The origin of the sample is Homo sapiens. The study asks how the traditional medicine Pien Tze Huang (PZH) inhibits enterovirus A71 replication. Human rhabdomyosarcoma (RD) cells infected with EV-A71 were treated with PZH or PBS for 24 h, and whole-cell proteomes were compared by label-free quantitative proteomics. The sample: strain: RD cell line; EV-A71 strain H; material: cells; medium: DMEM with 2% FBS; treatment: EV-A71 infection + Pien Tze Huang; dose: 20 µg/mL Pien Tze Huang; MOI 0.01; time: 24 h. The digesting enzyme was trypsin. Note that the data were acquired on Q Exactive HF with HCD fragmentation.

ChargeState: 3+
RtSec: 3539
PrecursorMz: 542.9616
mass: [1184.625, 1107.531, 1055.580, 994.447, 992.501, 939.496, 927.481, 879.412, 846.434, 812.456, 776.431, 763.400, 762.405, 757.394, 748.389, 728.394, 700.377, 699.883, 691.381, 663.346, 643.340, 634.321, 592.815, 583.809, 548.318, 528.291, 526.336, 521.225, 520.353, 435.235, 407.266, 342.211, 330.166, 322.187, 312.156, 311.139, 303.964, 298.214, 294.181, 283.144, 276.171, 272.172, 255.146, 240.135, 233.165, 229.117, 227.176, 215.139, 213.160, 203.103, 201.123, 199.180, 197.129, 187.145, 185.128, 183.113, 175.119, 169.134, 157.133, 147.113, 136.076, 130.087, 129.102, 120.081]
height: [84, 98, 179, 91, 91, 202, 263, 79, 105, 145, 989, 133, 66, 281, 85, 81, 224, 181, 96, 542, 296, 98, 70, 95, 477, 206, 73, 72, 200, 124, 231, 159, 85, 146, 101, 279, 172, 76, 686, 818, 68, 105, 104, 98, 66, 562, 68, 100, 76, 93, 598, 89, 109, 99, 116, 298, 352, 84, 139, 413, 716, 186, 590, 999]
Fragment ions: 147.113 = y1; 294.181 = y2; 407.266 = y3; 520.353 = y4; 812.456 = y6; 927.481 = y7; 1055.580 = y8; 528.291 = y8²⁺; 1184.625 = y9; 592.815 = y9²⁺; 643.340 = y10²⁺; 699.883 = y11²⁺; 757.394 = y12²⁺; 229.117 = b2; 700.377 = b6; 1107.531 = b9; 129.102 = y1-H2O; 130.087 = y1-NH3; 276.171 = y2-H2O; 583.809 = y9-H2O²⁺; 748.389 = y12-H2O²⁺; 201.123 = a2; 187.145 = internal-LT-CO; 197.129 = internal-LT-H2O; 199.180 = internal-IL-CO; 215.139 = internal-LT; 227.176 = internal-IL; 312.156 = internal-DLT-H2O; 330.166 = internal-DLT; 521.225 = internal-DYEI; 120.081 = imm. F; 136.076 = imm. Y
Leading candidate: LDLTEKDYEILFK
Estimated confidence: 99%
Formula: C76H119N15O24
Theoretical neutral mass: 1625.8552 Da
Share of listed intensity explained: 56%
Backbone bonds with an ion: 11 of 12
From protein: Gamma-glutamyl hydrolase (GGH, Q92820)
Species: Homo sapiens
Measured neutral mass: 1625.863 Da
Likely also present: FYLDLYPR, 2+, precursor 543.79. Ions: 175.119 = y1; 272.172 = y2; 311.139 = b2; 435.235 = y3; 548.318 = y4; 663.346 = y5; 776.431 = y6; 939.496 = y7